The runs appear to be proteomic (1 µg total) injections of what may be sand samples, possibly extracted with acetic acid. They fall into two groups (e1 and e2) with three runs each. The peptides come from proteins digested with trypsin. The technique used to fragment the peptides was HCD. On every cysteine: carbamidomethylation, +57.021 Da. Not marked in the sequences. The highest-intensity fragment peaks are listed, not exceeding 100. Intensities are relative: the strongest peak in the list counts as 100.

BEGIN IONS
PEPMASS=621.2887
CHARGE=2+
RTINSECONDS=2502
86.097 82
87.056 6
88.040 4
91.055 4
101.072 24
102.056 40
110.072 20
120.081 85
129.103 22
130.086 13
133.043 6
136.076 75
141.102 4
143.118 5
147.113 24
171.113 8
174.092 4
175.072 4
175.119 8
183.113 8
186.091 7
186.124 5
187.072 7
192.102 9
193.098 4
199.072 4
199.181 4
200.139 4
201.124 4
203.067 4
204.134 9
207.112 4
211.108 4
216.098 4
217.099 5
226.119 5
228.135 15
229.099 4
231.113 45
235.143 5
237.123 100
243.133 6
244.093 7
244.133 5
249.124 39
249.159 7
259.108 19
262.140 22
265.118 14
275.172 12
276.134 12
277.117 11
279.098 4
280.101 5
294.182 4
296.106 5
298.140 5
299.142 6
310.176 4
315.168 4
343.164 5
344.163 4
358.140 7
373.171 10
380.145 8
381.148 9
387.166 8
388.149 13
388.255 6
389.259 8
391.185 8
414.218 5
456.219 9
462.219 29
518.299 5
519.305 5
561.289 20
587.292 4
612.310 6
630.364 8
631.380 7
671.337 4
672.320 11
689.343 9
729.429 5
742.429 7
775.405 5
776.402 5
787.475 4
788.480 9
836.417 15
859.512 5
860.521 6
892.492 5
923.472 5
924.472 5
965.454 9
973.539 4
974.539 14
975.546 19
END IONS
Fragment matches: 147.113 [y1]; 262.140 [y2]; 391.185 [y3]; 462.219 [y4]; 561.289 [y5]; 689.343 [y6]; 836.417 [y7]; 965.454 [y8]; 277.117 [b2]; 129.103 [y1-H2O]; 130.086 [y1-NH3]; 244.133 [y2-H2O]; 373.171 [y3-H2O]; 671.337 [y6-H2O]; 672.320 [y6-NH3]; 259.108 [b2-H2O]; 388.149 [b3-H2O]; 102.056 [a1]; 249.124 [a2]; 88.040 [immonium D]; 101.072 [immonium Q]; 120.081 [immonium F]
Assignment: EFEFQVAEDK - 0.99
Theoretical neutral mass: 1240.5612 Da; Measured neutral mass: 1240.563 Da; Order not fixed by the main ion series: E1-F2